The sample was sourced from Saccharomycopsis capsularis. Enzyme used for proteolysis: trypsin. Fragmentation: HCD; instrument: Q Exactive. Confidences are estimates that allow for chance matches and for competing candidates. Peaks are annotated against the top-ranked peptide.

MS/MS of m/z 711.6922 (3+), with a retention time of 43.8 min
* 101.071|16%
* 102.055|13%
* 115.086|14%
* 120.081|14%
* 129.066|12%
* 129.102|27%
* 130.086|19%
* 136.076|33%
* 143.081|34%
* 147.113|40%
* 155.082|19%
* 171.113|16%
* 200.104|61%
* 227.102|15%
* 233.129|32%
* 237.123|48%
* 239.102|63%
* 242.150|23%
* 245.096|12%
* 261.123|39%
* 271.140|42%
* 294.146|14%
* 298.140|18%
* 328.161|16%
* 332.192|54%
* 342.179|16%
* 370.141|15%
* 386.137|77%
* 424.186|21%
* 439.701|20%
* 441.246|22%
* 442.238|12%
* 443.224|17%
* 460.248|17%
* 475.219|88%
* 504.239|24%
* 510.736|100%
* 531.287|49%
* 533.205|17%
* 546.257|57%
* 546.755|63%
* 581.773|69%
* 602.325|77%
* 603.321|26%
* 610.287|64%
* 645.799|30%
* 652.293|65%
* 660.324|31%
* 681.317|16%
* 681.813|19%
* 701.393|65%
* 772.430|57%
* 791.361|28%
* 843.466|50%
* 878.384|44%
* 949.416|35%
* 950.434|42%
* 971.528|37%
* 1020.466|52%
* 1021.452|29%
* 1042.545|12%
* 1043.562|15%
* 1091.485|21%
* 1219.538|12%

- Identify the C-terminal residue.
  The residue is lysine (K).

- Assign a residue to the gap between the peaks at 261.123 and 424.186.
  A gap of 163.063 fits tyrosine (Y), residue mass 163.063.

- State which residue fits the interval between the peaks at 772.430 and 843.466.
  For a gap of 71.036, the match is alanine (A), with residue mass 71.037.

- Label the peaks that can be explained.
  y1 at 147.113, y3 at 332.192, y4 at 460.248, y5 at 531.287, y6 at 602.325, y7 at 701.393, y8 at 772.430, y9 at 843.466, y11 at 971.528, b2 at 261.123, b3 at 424.186, b5 at 652.293, b7 at 878.384, b9 at 1020.466, y1-H2O at 129.102, y1-NH3 at 130.086, y4-H2O at 442.238, y4-NH3 at 443.224, a2 at 233.129, internal AAG at 200.104, internal AAV at 242.150, internal AAQ at 271.140, internal PEA at 298.140, internal AAQG at 328.161, Q immonium at 101.071, E immonium at 102.055, Y immonium at 136.076

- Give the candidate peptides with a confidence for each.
  PYYLDPEAAAAGAAAVAAQGQK
Assignment confidence: near certain

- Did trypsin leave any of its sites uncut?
  Count: 0.

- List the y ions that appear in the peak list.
  y1, y3, y4, y5, y6, y7, y8, y9 and y11.

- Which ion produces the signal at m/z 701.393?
  m/z 701.393 is assigned as y7, that is, the last 7 residues (VAAQGQK), charge 1+.